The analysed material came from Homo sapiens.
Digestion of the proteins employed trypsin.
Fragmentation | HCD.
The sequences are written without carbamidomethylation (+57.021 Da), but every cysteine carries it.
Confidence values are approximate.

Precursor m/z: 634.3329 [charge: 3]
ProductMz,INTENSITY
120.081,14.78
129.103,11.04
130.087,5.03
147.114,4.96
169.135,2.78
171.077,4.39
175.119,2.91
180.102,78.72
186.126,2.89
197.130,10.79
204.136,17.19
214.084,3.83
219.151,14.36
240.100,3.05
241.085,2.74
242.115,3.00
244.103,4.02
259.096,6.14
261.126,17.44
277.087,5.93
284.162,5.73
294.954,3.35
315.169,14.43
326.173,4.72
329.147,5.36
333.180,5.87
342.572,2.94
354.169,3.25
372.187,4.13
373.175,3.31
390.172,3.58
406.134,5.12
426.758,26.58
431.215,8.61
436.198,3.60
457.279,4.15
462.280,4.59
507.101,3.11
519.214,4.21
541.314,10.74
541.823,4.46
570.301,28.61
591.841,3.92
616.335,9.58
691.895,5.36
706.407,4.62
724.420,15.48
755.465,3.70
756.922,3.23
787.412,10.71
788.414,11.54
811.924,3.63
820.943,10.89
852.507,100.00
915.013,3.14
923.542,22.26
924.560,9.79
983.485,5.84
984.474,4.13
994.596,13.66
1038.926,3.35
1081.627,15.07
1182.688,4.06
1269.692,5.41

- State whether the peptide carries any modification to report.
  Yes. To be listed: oxidation on M2.

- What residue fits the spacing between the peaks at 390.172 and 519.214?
  Subtraction gives 129.042, which matches the residue mass of glutamate (E) (129.043).

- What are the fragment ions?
  852.507 is y9; 426.758 is y9++; 923.542 is y10; 261.126 is b2; 1081.627 is y12; 994.596 is y11; 129.103 is y1-H2O; 820.943 is y17++; 197.130 is b2-CH4SO; 541.314 is y12++; 431.215 is internal EIST; 259.096 is internal EE; 277.087 is internal M(+15.99)E; 1269.692 is y14; 691.895 is y15++; 130.087 is y1-NH3; 147.114 is y1; 326.173 is b3-CH4SO; 462.280 is y10++; 519.214 is b4; 457.279 is y5; 1182.688 is y13; 591.841 is y13++; 755.465 is y8; 811.924 is y17-H2O++; 390.172 is b3; 241.085 is internal EE-H2O

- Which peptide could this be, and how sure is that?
  LM(+15.99)EEISTSAAPAARPAAAK
Reliability: 99%